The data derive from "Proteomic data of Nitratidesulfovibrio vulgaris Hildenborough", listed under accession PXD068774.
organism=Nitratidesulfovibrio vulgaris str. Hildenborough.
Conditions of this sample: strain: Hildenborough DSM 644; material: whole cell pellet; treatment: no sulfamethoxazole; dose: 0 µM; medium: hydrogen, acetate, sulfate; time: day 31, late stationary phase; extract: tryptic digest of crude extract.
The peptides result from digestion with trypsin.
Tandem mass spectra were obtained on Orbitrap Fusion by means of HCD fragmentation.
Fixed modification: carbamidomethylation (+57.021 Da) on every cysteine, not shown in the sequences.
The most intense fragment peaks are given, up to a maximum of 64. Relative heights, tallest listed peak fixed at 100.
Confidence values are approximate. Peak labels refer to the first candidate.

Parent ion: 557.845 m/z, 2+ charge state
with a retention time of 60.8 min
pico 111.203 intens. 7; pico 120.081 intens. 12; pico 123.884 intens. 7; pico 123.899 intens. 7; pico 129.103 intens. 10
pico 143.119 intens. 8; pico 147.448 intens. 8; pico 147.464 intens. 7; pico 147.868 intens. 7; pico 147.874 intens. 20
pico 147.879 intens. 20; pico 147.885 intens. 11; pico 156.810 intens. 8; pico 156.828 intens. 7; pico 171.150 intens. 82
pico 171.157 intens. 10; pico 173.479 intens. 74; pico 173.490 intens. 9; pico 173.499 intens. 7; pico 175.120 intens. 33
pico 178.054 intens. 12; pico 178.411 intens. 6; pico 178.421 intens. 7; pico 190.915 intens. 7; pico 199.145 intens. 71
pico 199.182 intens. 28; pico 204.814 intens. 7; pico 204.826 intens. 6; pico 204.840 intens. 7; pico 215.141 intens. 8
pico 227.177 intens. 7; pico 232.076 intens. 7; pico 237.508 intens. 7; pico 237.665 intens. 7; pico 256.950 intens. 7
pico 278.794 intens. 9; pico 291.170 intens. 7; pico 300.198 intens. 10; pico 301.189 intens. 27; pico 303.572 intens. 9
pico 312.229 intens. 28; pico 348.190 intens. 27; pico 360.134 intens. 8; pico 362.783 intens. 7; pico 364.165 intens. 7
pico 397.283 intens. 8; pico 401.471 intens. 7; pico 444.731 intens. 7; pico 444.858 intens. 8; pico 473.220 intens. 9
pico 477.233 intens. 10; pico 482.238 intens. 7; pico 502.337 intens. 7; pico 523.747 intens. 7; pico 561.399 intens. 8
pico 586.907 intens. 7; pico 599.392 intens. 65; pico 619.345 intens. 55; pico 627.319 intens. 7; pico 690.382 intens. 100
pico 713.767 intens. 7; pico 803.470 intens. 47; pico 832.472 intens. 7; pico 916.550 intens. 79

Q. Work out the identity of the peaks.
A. y3+ +SGK = 291.170, y4+ +G = 348.190, y7+ +GTL = 619.345, y8+ +A = 690.382, y9+ +L = 803.470, y10+ +L = 916.550, b2+ +VV = 199.145, b3+ +L = 312.229, y1-H2O+ = 129.103, a2+ = 171.150, internal LL-CO = 199.182, internal TL = 215.141, internal LL = 227.177, internal VLLA = 397.283

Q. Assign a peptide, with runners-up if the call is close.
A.
* VVLLAGTLGSGK [99%]

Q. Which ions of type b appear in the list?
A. b2 and b3.

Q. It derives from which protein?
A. tRNA threonylcarbamoyladenosine biosynthesis protein TsaE (DVU_1912, Q72AS9), residues 30 to 41.

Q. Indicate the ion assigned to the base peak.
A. At m/z 690.382: y8+, corresponding to the last 8 residues (AGTLGSGK), charge 1+.

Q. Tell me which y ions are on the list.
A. y3, y4, y7, y8, y9 and y10.